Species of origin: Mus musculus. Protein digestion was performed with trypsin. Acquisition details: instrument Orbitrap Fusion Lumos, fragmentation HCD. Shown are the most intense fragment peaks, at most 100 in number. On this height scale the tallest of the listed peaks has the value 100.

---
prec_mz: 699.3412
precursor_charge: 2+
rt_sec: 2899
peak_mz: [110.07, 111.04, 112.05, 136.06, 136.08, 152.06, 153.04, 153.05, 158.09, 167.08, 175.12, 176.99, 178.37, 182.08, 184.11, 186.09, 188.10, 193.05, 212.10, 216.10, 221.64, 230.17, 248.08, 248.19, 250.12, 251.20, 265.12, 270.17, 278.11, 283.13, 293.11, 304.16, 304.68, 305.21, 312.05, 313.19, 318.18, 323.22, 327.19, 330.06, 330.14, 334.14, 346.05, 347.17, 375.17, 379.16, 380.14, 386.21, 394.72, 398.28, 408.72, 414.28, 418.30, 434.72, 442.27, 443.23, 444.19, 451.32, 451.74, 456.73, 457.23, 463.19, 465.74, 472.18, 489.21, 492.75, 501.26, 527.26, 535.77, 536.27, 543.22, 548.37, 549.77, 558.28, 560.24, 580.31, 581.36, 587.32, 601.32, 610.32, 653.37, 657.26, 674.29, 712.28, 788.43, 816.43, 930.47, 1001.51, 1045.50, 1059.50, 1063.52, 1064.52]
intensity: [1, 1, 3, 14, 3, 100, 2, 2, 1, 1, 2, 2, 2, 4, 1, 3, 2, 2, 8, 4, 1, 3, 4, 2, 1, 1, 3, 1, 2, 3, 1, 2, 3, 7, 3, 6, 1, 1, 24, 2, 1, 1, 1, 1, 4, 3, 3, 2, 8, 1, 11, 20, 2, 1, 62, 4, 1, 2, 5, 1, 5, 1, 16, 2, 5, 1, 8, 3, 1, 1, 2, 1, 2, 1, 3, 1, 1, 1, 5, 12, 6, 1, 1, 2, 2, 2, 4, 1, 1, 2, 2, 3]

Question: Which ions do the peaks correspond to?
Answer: 110.07: H immonium, 136.08: Y immonium, 182.08: y(1), 265.12: y(2)-H2O, 283.13: y(2), 305.21: tag ion, 375.17: internal-PNY, 379.16: y(3)-H2O, 380.14: y(3)-NH3, 408.72: b(4)^2, 414.28: a(1), 442.27: b(1), 456.73: b(5)-H2O^2, 457.23: b(5)-NH3^2, 463.19: internal-NYNA, 465.74: b(5)^2, 489.21: internal-PNYN, 492.75: b(6)-NH3^2, 501.26: b(6)^2, 549.77: b(7)-NH3^2, 558.28: b(7)^2, 560.24: internal-PNYNA, 653.37: b(3), 674.29: internal-PNYNAN, 788.43: a(4), 816.43: b(4), 930.47: b(5), 1001.51: b(6)

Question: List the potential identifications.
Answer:
- (+304.21)-HPNYNANTY | 99%

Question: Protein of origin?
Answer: trypsin (Prss3b, Q9CPN9), residues 97 to 105.